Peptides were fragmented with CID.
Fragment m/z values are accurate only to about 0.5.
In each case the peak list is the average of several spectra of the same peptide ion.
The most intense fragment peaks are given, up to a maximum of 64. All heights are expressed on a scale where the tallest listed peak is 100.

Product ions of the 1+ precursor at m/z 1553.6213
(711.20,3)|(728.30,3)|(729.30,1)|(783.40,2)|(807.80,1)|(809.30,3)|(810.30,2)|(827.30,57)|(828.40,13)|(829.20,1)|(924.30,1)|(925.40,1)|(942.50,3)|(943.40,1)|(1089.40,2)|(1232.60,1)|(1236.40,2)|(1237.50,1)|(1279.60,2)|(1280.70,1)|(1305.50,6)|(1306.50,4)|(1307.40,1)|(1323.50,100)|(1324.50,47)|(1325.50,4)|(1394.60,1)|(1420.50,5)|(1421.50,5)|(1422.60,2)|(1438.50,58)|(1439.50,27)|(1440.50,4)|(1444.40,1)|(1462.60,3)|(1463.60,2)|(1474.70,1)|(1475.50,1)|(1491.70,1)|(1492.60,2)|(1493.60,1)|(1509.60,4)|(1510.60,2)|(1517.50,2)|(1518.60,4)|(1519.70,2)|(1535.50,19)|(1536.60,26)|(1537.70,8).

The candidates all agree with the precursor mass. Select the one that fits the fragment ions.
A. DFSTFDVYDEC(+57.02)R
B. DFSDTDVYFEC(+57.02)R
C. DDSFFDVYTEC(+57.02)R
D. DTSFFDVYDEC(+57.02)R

C, peptide DDSFFDVYTEC(+57.02)R.

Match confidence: secure
Labelled peaks:
- y6, 827.30
- y6 isotope, 828.40
- y10, 1323.50
- y10 isotope, 1324.50
- y11, 1438.50
- y11 isotope, 1439.50
- prec-H2O, 1535.50
- prec-NH3, 1536.60